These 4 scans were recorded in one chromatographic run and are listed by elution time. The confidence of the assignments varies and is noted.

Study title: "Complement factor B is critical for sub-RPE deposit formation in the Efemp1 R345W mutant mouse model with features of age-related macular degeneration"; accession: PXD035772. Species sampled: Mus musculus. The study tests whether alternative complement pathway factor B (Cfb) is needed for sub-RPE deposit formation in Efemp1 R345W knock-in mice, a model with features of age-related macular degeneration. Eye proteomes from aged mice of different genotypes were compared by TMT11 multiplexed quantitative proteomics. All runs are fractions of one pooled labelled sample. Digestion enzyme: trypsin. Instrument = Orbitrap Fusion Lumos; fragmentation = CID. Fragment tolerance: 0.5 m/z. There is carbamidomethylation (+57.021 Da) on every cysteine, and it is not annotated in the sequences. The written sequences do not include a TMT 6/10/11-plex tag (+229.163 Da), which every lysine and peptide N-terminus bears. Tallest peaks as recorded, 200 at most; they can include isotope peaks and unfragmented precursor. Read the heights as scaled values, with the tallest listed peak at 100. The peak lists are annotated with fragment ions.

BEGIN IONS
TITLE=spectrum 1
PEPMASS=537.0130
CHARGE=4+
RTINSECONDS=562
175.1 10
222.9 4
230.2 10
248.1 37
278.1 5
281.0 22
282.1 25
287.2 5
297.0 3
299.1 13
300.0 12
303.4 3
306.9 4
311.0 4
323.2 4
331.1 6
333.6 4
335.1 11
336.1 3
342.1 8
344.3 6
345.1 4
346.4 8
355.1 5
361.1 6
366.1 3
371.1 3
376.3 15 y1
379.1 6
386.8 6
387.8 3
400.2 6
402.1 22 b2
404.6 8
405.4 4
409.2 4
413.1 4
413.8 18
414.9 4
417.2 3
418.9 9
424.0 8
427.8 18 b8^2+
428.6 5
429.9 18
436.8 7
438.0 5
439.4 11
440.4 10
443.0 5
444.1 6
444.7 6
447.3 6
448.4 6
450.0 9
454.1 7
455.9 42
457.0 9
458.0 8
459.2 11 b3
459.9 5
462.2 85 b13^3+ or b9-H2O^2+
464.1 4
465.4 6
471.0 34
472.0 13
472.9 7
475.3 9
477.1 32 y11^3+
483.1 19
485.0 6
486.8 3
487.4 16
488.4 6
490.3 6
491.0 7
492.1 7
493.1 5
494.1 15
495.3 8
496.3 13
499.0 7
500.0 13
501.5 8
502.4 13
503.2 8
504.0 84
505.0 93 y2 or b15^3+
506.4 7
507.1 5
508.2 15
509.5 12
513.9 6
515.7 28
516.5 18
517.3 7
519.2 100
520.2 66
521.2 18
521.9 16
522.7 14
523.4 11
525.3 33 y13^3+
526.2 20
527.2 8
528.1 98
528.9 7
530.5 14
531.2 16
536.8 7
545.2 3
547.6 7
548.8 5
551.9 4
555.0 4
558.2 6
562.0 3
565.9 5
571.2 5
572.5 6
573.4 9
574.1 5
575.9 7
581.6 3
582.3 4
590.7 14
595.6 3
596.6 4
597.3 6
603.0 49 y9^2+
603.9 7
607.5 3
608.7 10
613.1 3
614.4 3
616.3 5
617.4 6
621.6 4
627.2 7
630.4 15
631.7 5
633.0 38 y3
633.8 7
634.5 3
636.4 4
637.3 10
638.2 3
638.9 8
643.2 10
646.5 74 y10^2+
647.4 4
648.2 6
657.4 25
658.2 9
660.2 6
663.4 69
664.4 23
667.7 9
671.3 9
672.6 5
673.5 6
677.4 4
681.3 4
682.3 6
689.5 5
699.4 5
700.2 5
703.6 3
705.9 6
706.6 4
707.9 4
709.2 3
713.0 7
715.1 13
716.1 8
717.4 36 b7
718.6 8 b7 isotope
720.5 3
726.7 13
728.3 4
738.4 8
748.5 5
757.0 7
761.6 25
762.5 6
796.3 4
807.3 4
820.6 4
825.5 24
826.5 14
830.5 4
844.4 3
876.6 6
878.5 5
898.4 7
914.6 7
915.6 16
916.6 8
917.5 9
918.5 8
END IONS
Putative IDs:
1. GDGGGGSHSGDRN[Deamidated]GAQEK	95%

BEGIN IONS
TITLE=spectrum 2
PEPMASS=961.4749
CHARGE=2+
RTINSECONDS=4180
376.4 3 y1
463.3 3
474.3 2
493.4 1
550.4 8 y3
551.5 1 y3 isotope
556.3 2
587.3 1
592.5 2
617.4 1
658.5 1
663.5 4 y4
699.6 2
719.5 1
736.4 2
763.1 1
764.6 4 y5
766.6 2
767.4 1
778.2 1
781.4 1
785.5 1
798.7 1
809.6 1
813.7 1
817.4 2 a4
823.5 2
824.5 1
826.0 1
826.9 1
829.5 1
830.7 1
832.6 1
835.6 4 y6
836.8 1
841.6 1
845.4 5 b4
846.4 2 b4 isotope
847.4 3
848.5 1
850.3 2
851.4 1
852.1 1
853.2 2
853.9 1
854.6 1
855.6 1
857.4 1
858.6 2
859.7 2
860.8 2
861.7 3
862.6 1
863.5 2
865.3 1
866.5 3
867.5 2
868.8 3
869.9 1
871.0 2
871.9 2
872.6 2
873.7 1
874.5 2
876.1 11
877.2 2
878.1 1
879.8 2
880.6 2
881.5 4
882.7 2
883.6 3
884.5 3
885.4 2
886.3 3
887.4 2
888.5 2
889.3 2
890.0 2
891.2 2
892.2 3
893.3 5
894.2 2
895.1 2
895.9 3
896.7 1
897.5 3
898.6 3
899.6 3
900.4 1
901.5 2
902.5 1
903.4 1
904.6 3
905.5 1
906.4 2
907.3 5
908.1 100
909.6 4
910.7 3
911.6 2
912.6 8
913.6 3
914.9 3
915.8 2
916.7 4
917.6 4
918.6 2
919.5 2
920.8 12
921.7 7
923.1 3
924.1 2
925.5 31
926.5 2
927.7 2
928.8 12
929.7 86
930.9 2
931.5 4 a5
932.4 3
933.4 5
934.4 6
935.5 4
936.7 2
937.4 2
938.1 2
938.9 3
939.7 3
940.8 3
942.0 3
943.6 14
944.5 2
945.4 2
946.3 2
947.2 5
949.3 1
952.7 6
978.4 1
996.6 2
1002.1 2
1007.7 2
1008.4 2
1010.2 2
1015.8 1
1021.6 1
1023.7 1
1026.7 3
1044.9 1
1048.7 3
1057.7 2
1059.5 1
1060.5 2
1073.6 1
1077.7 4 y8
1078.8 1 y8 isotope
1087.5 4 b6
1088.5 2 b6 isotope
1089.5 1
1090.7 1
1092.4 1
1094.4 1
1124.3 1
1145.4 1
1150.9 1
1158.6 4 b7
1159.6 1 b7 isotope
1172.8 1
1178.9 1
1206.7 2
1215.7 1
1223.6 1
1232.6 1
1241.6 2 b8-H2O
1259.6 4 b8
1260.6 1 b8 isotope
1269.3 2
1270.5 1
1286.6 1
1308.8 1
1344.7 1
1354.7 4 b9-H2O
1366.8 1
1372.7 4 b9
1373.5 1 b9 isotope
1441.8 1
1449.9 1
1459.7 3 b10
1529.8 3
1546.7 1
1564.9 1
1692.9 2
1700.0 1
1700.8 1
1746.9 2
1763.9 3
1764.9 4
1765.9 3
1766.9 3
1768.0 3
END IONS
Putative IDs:
1. YM[Dioxidation]CENQATISSK	40%

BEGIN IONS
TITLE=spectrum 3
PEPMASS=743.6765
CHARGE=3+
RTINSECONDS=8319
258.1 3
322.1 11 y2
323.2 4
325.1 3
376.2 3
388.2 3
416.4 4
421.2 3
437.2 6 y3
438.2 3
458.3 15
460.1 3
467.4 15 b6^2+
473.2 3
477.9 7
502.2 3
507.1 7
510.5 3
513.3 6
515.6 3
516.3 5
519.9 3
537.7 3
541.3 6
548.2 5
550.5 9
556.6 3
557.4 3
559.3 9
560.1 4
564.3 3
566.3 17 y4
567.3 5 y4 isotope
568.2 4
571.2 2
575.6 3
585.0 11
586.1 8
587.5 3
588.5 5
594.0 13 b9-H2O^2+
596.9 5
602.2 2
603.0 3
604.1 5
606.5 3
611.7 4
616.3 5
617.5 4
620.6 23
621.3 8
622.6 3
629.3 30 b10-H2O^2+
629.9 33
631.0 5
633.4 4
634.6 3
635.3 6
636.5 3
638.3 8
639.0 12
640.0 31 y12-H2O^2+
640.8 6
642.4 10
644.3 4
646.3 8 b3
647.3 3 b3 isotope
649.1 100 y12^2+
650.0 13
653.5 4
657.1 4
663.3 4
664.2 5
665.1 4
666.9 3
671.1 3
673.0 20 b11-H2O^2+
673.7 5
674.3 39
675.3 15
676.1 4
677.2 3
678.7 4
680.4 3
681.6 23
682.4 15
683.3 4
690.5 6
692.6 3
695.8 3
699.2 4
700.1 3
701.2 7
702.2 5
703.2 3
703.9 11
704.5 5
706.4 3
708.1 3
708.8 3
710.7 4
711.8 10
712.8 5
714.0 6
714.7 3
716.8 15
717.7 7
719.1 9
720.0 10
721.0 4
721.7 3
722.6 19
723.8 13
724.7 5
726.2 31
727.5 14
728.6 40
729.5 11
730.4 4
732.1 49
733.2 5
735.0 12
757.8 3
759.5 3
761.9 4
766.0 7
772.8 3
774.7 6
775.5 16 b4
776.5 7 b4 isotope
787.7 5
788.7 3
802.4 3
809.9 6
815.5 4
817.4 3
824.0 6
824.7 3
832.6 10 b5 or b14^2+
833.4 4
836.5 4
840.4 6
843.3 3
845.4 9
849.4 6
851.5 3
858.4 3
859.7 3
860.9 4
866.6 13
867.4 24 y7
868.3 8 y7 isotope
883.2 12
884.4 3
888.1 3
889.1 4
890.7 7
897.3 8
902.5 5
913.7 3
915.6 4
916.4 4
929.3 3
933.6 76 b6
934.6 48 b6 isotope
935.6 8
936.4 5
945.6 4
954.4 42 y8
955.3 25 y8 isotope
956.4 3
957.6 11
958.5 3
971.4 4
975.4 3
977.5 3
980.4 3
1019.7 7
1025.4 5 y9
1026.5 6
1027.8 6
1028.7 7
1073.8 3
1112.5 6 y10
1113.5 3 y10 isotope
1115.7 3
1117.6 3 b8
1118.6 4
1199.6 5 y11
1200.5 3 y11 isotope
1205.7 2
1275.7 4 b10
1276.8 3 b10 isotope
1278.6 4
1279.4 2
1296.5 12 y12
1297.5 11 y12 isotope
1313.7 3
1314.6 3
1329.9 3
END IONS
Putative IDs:
1. W[Trp->Kynurenin]LLEGTPSSASEGDEDM[Oxidation]R	85%

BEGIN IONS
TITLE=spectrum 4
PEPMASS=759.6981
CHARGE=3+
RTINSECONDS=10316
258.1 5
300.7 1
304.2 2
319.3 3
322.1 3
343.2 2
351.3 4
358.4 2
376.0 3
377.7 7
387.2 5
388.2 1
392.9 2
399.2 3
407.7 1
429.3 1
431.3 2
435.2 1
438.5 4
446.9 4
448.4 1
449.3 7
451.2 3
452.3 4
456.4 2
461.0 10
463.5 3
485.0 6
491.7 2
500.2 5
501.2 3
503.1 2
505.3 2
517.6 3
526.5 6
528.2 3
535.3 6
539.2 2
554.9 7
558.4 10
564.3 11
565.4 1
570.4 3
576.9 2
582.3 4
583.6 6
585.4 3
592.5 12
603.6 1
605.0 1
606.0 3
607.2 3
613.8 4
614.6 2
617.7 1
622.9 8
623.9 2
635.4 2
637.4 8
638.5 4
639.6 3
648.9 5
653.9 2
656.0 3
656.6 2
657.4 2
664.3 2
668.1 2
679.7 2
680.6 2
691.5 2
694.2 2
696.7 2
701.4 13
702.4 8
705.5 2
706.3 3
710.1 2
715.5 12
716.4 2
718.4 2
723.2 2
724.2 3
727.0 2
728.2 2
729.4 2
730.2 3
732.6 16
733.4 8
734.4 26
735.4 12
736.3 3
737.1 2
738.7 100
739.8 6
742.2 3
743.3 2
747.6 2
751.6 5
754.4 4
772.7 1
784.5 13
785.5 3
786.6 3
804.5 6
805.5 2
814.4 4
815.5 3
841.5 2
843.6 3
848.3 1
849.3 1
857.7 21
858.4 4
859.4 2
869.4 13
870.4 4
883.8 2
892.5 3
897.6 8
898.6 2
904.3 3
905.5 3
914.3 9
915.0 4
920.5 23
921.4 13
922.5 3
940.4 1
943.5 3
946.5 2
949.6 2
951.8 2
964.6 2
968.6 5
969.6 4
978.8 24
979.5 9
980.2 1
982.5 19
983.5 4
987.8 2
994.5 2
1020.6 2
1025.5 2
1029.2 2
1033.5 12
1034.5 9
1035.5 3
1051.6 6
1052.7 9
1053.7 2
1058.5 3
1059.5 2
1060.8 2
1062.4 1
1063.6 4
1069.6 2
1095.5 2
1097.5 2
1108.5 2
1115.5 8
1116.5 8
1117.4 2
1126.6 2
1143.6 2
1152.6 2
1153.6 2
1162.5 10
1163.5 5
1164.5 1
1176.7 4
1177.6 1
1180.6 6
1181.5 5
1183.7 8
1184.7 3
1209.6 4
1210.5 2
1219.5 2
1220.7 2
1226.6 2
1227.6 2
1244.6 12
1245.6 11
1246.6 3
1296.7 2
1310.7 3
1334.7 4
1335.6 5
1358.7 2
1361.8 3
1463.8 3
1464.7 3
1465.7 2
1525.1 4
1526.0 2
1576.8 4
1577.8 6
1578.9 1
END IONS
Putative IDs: not identified